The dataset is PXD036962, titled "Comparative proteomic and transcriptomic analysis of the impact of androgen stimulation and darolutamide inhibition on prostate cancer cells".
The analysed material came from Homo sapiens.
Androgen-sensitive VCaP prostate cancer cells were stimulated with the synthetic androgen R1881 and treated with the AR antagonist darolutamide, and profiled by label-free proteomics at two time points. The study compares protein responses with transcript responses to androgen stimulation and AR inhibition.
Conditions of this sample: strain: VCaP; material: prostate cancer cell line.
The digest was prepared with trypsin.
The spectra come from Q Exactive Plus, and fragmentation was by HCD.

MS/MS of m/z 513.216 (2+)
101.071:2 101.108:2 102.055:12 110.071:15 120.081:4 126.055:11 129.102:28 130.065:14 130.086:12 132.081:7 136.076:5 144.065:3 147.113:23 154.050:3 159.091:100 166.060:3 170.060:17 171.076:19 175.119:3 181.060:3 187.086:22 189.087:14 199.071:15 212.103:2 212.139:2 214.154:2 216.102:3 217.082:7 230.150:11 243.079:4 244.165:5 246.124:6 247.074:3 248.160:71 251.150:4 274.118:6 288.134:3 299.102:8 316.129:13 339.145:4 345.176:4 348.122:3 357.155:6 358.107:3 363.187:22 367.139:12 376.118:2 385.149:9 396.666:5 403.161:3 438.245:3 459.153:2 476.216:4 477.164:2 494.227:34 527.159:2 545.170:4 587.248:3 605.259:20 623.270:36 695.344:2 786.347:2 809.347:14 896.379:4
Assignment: ESWEMDTK
P(correct): 99%
PTMs: none
Formula: C43H64N10O17S
Intensity explained: 71%
From protein: Peptidyl-prolyl cis-trans isomerase FKBP5 (FKBP5, Q13451)
Protein's organism: Homo sapiens
Neutral mass: 1024.417 Da
Residues whose order the peaks leave open: none
Fragment assignments:
101.071 2 ?
101.108 2 imm(K)
102.055 12 a1
110.071 15 ?
120.081 4 ?
126.055 11 ?
129.102 28 y1-H2O
130.065 14 ?
130.086 12 y1-NH3
132.081 7 ?
136.076 5 ?
144.065 3 ?
147.113 23 y1
154.050 3 ?
159.091 100 imm(W)
166.060 3 ?
170.060 17 ?
171.076 19 ?
175.119 3 ?
181.060 3 ?
187.086 22 ?
189.087 14 a2
199.071 15 b2-H2O
212.103 2 ?
212.139 2 ?
214.154 2 ?
216.102 3 ?
217.082 7 b2
230.150 11 y2-H2O
243.079 4 ?
244.165 5 ?
246.124 6 int(SW-CO)
247.074 3 int(MD)
248.160 71 y2
251.150 4 ?
274.118 6 int(SW)
288.134 3 int(WE-CO)
299.102 8 ?
316.129 13 int(WE)
339.145 4 ?
345.176 4 y3-H2O
348.122 3 int(MDT)
357.155 6 ?
358.107 3 int(EMD-H2O)
363.187 22 y3
367.139 12 ?
376.118 2 int(EMD)
385.149 9 b3-H2O
396.666 5 y6-NH3(2+)
403.161 3 b3
438.245 3 ?
459.153 2 ?
476.216 4 y4-H2O
477.164 2 int(EMDT)
494.227 34 y4
527.159 2 ?
545.170 4 ?
587.248 3 ?
605.259 20 y5-H2O
623.270 36 y5
695.344 2 ?
786.347 2 ?
809.347 14 y6
896.379 4 y7